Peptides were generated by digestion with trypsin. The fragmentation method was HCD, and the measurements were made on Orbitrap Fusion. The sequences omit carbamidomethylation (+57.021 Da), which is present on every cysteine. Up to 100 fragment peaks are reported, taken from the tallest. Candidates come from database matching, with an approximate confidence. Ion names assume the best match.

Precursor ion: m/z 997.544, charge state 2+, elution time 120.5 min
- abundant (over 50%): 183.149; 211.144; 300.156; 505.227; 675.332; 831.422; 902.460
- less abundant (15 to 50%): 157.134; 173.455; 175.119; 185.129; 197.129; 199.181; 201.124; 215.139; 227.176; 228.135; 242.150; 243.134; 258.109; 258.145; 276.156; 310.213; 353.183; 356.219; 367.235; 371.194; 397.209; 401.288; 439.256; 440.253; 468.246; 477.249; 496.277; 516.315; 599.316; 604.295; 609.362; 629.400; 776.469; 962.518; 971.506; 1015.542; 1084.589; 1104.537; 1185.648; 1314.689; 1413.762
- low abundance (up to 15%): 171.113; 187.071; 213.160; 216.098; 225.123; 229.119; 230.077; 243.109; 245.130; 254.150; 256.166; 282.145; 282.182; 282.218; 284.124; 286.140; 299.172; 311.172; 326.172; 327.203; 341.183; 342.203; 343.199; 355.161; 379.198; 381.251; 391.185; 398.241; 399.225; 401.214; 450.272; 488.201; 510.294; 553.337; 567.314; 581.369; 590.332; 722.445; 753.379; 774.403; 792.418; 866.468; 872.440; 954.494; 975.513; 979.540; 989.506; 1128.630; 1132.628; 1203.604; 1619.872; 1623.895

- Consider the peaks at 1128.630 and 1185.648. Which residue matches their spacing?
  Gap of 57.018 observed, consistent with residue mass 57.021 for glycine (G).

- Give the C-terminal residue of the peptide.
  K, lysine.

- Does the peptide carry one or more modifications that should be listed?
  No.

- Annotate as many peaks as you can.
  276.156 -> y2 +EK, 391.185 -> y3 +D, 505.227 -> y4 +N, 604.295 -> y5 +V, 675.332 -> y6 +A, 774.403 -> y7 +V, 831.422 -> y8 +G, 902.460 -> y9 +A, 1015.542 -> y10 +I, 1128.630 -> y11 +L, 1185.648 -> y12 +G, 1314.689 -> y13 +E, 1413.762 -> y14 +V, 1623.895 -> y16 +PL, 185.129 -> b2 +IA, 300.156 -> b3 +D, 371.194 -> b4 +A, 468.246 -> b5 +P, 866.468 -> b9, 979.540 -> b10 +L, 258.145 -> y2-H2O, 488.201 -> y4-NH3, 282.145 -> b3-H2O, 353.183 -> b4-H2O, 157.134 -> a2, 343.199 -> a4, 440.253 -> a5, 228.135 -> int. AGV, 242.150 -> int. IAG, 258.109 -> int. ADA, 282.182 -> int. APL, 284.124 -> int. DAP, 286.140 -> int. VEG, 299.172 -> int. AGVA, 310.213 -> int. PLV, 327.203 -> int. GVAV, 342.203 -> int. LVE, 355.161 -> int. ADAP, 381.251 -> int. APLV, 397.209 -> int. DAPL, 399.225 -> int. LVEG, 439.256 -> int. PLVE, 496.277 -> int. PLVEG, 609.362 -> int. PLVEGL

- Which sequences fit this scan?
  IADAPLVEGLIAGVAVNDEK
ID confidence: 99%

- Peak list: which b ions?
  b2, b3, b4, b5, b9 and b10.

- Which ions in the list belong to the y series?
  y2, y3, y4, y5, y6, y7, y8, y9, y10, y11, y12, y13, y14 and y16.

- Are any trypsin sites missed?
  Zero.